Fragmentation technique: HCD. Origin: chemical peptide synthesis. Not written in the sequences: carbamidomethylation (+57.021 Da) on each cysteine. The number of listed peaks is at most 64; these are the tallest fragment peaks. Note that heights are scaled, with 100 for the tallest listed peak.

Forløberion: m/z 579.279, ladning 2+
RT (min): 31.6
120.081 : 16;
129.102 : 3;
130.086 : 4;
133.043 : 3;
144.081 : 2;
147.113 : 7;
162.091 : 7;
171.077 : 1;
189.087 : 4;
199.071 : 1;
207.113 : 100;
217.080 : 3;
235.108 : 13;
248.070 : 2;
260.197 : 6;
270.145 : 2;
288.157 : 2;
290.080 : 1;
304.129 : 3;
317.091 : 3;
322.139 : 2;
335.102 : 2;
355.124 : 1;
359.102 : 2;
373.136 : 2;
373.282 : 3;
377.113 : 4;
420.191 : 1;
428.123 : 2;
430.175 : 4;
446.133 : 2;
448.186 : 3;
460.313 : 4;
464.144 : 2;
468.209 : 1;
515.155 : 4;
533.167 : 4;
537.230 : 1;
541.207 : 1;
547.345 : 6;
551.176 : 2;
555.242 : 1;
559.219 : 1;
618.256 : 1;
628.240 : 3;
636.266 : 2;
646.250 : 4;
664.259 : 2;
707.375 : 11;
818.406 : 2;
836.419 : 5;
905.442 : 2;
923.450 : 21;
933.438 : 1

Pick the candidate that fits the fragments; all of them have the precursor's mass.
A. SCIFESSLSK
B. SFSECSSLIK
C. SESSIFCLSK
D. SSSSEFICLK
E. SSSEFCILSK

B. Tally of matched b and y ions: 2 for A, 10 for B, 2 for C, 2 for D and 2 for E.

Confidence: 99%
Peak identities: 147.113 (y1); 260.197 (y2); 373.282 (y3); 460.313 (y4); 547.345 (y5); 707.375 (y6); 836.419 (y7); 923.450 (y8); 235.108 (b2); 322.139 (b3); 129.102 (y1-H2O); 130.086 (y1-NH3); 818.406 (y7-H2O); 905.442 (y8-H2O); 304.129 (b3-H2O); 207.113 (a2); 189.087 (int SE-CO); 199.071 (int SE-H2O); 217.080 (int SE); 248.070 (int CS); 270.145 (int SSL-H2O); 288.157 (int SSL); 290.080 (int EC); 317.091 (int CSS-H2O); 335.102 (int CSS); 359.102 (int SEC-H2O); 377.113 (int SEC); 448.186 (int CSSL); 464.144 (int SECS); 120.081 (immonium F); 133.043 (immonium C(cam))